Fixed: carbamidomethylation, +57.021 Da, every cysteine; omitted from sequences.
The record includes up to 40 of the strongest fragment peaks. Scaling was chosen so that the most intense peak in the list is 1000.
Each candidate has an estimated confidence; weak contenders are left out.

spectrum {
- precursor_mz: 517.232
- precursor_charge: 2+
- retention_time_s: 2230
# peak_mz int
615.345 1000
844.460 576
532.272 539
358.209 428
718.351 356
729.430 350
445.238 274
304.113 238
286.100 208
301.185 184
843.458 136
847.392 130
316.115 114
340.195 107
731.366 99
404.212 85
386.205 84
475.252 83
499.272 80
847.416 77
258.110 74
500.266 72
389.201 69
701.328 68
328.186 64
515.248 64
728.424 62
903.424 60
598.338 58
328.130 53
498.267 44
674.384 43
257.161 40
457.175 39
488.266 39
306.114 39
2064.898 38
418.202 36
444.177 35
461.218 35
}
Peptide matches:
* DAEWGAEQK (confidence 0.99)
Mods: none
Molecular formula: C44H64N12O17
Monoisotopic mass: 1032.4512 Da
Share of listed intensity explained: 26%
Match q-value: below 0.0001
Protein match: Meiotically up-regulated gene 190 protein (mug190, Q9USG8)
Protein positions: 210-218
Species: Schizosaccharomyces pombe
Measured neutral mass: 1032.449 Da
Labelled peaks: 532.272 = y(5), 718.351 = y(6), 847.392 = y(7), 316.115 = b(3), 404.212 = y(3), 386.205 = y(3)-18, 475.252 = y(4), 258.110 = int GAE, 701.328 = y(6)-17, 515.248 = y(5)-17, 257.161 = y(2)-18
Likely co-fragmented peptide: STDLVASGPGK (2+), giving 301.185 = y(3), 304.113 = b(3), 358.209 = y(4), 445.238 = y(5), 615.345 = y(7), 728.424 = y(8), 843.458 = y(9)

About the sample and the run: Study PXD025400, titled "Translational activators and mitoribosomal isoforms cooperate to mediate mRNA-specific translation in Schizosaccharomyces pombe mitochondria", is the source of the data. The specimen is from Schizosaccharomyces pombe 927. Protein digestion was performed with trypsin. Note that the instrument was timsTOF Pro.